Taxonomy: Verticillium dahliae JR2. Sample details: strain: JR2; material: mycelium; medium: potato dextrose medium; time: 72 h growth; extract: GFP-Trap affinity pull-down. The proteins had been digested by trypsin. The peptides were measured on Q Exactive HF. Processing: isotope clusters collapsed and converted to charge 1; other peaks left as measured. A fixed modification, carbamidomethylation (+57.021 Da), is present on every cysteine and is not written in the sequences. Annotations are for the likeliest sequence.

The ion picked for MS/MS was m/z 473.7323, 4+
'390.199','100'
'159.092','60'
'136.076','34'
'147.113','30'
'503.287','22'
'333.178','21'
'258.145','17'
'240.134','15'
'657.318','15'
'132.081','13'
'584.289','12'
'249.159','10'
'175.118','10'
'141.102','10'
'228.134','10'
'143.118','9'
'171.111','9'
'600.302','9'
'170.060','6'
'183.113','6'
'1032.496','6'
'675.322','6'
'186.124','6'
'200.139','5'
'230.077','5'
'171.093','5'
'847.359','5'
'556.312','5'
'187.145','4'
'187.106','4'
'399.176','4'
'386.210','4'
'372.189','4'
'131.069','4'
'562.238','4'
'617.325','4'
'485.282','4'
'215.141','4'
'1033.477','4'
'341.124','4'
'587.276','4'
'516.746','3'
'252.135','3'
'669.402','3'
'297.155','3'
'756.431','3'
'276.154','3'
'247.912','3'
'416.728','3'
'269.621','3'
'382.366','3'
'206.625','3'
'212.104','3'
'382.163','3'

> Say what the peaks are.
136.076 -> Imm-Y | 143.118 -> internal-LG-CO | 147.113 -> y1 | 159.092 -> Imm-W | 171.111 -> internal-LG | 186.124 -> b2 | 200.139 -> internal-NI-CO | 228.134 -> internal-NI | 258.145 -> y2-H2O | 276.154 -> y2 | 333.178 -> y3 | 372.189 -> y4-H2O | 390.199 -> y4 | 399.176 -> internal-FNH | 503.287 -> y5 | 516.746 -> b9^2+ | 562.238 -> internal-FNHY | 584.289 -> b5 | 600.302 -> y6-NH3 | 617.325 -> y6 | 657.318 -> y7-NH3 | 1032.496 -> b9

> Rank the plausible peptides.
GKFNHYLGDWGNIGGEK
Reliability: confident, 99%

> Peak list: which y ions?
y1, y2, y3, y4, y5 and y6.

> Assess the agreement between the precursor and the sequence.
The error is -0.6 ppm relative to the theoretical m/z of 473.7326.